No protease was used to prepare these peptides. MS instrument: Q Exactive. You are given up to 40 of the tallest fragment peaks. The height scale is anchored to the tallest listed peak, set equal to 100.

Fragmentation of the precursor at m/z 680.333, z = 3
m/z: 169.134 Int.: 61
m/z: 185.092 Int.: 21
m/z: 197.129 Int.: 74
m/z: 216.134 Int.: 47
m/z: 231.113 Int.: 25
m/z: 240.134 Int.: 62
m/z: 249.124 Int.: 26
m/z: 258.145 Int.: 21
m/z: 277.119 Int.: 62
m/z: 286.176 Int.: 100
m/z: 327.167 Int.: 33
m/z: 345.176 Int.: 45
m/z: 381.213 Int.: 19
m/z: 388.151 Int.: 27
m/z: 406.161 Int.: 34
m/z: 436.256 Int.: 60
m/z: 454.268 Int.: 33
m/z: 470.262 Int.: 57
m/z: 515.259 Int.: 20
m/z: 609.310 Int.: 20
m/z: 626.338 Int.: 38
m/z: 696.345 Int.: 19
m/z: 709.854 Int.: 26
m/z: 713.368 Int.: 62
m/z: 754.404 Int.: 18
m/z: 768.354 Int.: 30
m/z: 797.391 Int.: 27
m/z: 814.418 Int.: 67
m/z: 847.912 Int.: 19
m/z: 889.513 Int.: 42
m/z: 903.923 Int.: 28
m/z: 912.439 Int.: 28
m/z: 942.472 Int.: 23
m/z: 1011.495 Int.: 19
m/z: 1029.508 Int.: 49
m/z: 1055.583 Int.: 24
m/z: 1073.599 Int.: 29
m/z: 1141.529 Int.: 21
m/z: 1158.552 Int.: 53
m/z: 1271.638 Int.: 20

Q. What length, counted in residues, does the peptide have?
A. 17 amino acid residues.

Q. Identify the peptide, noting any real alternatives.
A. SKEFEFIESQTSSHRIN (0.99)

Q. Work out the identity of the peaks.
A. b2 = 216.13 | int KE-H2O = 240.13 | int EF-CO = 249.12 | int KE = 258.15 | int EF = 277.12 | b3-H2O = 327.17 | b3 = 345.18 | int EFE-H2O = 388.15 | int EFE = 406.16 | y9++ = 515.26 | y5-NH3 = 609.31 | y5 = 626.34 | y6-NH3 = 696.35 | y12++ = 709.85 | y6 = 713.37 | b6 = 768.35 | y7-NH3 = 797.39 | y7 = 814.42 | y14++ = 847.91 | y15-NH3++ = 903.92 | y15++ = 912.44 | y8 = 942.47 | y9-H2O = 1011.50 | y9 = 1029.51 | y10-NH3 = 1141.53 | y10 = 1158.55 | y11 = 1271.64

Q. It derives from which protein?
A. C-type lectin domain family 7 member A (Clec7a, Q6QLQ4, Mus musculus), residues 160 to 176.

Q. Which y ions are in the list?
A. y5, y6, y7, y8, y9, y10, y11, y12, y14 and y15.